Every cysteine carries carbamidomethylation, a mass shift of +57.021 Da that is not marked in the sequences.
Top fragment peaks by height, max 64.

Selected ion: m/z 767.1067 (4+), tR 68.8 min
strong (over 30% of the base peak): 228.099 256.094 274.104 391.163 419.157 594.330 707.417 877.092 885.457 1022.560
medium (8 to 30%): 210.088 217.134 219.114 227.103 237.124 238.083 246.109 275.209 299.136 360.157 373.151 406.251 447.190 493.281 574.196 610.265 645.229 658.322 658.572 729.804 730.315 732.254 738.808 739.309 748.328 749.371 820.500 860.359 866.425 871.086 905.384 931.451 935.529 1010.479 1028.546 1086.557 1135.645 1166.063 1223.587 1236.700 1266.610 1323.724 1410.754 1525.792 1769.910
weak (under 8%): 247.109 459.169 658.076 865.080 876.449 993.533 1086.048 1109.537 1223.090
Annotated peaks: y2 +KK 275.209, y3 +M 406.251, y4 +S 493.281, y5 +T 594.330, y6 +L 707.417, y7 +L 820.500, y8 +D 935.529, y9 +S 1022.560, y10 +I 1135.645, y11 +T 1236.700, y12 +S 1323.724, y13 +S 1410.754, y14 +D 1525.792, y16 +PF 1769.910, y16^2 885.457, y19^2 +ASK 1028.546, y20^2 +D 1086.048, y21^2 +C 1166.063, y22^2 +N 1223.090, y23^2 +S 1266.610, y24^3 +P 877.092, y25^3 +Y 931.451, b3 +DGT 274.104, y16-H2O^2 876.449, b3-H2O 256.094, b4-H2O 419.157, a3 246.109, PSN internal 299.136, PFD internal 360.157, PFDS internal 447.190, PSNC internal 459.169, PSNCD internal 574.196, PSNCDA internal 645.229, y20^2 M+1 1086.557, y22^2 M+1 1223.587
Proposed peptides:
* DGTYPSNCDASKPFDSSTISDLLTSMKK, 0.99
Modified residues: only the fixed ones | Molecular formula: C129H205N33O49S2 | Calculated mass: 3064.4005 Da | Share of listed intensity explained: 70% | Bond coverage: 21 of 27 | Order not fixed by the main ion series: D1-T3, A10-K12, P13-F14

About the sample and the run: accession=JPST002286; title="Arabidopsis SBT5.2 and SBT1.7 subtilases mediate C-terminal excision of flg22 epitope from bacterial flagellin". Conditions of this sample: organism: Arabidopsis thaliana; strain: Columbia; material: submerged culture medium; genotype: wild type; medium: B5 liquid medium with 1% sucrose; extract: Lys-C/trypsin digest. Proteins were cut into peptides with trypsin. Note that the data were acquired on Q Exactive with HCD fragmentation.